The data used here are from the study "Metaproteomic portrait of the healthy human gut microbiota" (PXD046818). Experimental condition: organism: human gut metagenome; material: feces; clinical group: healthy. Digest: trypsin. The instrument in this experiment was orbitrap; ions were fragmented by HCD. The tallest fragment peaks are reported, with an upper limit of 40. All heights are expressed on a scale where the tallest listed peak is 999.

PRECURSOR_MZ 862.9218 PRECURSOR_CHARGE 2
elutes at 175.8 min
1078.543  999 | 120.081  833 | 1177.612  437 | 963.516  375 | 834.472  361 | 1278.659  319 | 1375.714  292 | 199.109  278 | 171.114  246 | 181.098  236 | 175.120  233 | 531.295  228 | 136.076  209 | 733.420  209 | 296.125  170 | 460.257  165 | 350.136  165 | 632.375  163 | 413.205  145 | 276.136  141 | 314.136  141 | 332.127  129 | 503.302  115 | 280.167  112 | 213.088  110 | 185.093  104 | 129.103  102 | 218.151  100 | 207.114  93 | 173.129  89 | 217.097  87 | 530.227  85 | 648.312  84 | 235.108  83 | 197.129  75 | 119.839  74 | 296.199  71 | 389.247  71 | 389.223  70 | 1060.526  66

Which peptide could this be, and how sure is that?
1. FSDPTVDETTGSVTLR	0.99

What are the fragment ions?
F immonium = 120.08 | int(PT-28) = 171.11 | y1 = 175.12 | int(PT-18) = 181.10 | int(DP-28) = 185.09 | int(PT) = 199.11 | a2 = 207.11 | int(DP) = 213.09 | b2-18 = 217.10 | b2 = 235.11 | int(DPT-18) = 296.13 | int(DPT) = 314.14 | b3-18 = 332.13 | b3 = 350.14 | int(DPTV) = 413.21 | b5-18 = 530.23 | y6 = 632.38 | y7 = 733.42 | y8 = 834.47 | y9 = 963.52 | y10-18 = 1060.53 | y10 = 1078.54 | y11 = 1177.61 | y12 = 1278.66 | y13 = 1375.71